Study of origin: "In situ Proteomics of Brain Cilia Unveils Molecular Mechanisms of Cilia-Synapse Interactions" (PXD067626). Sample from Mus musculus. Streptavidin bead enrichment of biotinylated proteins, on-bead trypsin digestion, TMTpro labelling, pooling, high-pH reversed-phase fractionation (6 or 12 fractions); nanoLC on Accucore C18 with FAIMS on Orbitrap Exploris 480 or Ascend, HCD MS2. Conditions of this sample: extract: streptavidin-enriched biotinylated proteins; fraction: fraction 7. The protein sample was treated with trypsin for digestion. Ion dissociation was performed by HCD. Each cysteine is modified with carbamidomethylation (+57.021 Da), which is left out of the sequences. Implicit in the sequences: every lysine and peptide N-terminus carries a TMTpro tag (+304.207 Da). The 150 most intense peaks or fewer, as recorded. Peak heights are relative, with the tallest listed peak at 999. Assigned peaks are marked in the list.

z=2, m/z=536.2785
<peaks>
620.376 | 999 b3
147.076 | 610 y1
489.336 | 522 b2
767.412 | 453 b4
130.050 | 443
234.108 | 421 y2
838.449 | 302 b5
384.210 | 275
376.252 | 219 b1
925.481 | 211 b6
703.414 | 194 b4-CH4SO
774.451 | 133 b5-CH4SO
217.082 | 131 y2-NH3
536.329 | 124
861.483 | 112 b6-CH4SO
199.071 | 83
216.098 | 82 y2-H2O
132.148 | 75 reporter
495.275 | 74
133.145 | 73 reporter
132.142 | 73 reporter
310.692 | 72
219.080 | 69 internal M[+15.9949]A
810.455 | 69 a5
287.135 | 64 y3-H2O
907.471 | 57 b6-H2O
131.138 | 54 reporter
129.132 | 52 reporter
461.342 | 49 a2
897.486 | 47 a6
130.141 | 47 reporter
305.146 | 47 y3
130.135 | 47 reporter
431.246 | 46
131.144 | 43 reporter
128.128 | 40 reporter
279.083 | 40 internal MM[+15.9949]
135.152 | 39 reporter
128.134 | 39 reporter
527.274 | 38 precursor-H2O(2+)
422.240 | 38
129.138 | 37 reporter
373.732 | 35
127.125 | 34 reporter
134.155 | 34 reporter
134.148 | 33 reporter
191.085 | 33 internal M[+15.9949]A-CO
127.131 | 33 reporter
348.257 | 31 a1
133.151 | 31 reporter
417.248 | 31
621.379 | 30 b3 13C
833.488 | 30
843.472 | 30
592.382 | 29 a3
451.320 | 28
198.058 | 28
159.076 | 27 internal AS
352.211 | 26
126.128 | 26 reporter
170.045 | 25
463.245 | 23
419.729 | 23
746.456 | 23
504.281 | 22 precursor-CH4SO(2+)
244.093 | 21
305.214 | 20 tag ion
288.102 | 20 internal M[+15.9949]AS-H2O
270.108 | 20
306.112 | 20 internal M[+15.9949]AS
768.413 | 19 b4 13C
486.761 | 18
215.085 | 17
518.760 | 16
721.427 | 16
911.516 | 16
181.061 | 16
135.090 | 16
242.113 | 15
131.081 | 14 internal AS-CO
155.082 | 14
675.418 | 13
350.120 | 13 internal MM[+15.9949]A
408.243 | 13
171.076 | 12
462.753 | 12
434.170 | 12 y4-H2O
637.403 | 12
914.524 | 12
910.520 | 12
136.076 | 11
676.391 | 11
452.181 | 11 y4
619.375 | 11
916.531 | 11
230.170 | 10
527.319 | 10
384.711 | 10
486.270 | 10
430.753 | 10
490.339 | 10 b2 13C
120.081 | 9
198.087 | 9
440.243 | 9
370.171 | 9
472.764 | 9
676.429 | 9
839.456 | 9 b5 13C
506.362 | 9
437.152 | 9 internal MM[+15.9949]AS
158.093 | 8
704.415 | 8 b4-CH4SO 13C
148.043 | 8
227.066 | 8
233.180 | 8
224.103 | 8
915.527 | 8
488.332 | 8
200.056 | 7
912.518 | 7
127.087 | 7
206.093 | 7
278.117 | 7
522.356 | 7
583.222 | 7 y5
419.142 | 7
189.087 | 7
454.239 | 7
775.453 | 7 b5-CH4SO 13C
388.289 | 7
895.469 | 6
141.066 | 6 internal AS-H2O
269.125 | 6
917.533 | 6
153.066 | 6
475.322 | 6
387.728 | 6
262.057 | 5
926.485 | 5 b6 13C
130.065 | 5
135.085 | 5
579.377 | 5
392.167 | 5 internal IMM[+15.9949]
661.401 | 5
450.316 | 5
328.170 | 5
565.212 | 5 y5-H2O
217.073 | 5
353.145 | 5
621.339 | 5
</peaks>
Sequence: AIMM[+15.9949]ASQ - 99%
Theoretical neutral mass: 1070.5425 Da | Mass error: -0.0 ppm | Bond coverage: 6 of 6 | Protein match: Acetyl-CoA acetyltransferase, mitochondrial (Acat1, Q8QZT1) | Residues: 129-135 | Species: Mus musculus | Measured neutral mass: 1070.542 Da | Order not shown by the fragments: none